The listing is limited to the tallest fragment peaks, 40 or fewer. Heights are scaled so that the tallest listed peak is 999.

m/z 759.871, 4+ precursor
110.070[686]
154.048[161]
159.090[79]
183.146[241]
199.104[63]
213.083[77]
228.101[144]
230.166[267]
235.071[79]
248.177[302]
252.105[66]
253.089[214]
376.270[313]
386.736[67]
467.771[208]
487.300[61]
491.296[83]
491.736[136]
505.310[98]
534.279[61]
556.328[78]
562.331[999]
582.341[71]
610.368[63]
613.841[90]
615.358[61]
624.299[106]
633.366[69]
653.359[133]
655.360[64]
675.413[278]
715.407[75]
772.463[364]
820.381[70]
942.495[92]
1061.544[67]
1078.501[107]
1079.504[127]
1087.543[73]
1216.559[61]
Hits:
- [TMT6plex]-SM[Oxidation]TSSFLSSSEIHNPDPTTPLGEK[TMT6plex] (strong, 90%)
Modifications: a TMT 6/10/11-plex tag on the N-terminus, oxidation on M2 and a TMT 6/10/11-plex tag on K24 | Chemical formula: C125[13C]8H212N30[15N]2O46S | Theoretical neutral mass: 3035.5163 Da | Share of listed intensity explained: 53% | Bond coverage: 6 of 23 | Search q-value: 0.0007 | Protein match: Reticulon-3 (Rtn3, Q9ES97) | Precursor neutral mass: 3035.455 Da
Peak labels: 110.070 is imm. H, 199.104 is internal-PT, 213.083 is internal-PD, 230.166 is cleaved tag, 252.105 is internal-HN, 376.270 is y1+, 386.736 is y5++, 487.300 is y2-H2O+, 505.310 is y2+, 562.331 is y3+, 675.413 is y4+, 772.463 is y5+, 820.381 is b13++

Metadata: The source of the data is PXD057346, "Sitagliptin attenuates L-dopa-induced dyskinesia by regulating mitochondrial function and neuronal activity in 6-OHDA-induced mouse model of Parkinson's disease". Source species: Mus musculus. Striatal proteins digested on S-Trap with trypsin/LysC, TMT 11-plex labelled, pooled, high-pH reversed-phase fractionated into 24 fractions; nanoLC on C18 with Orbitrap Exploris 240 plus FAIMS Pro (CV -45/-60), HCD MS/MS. Sample details: run type: fraction series; material: striatum; mixed conditions: vehicle + L-dopa and sitagliptin + L-dopa; fraction: fraction 09. Digestion was done with trypsin. Mass spectrometer: Orbitrap Exploris 240. Fragmentation method: HCD.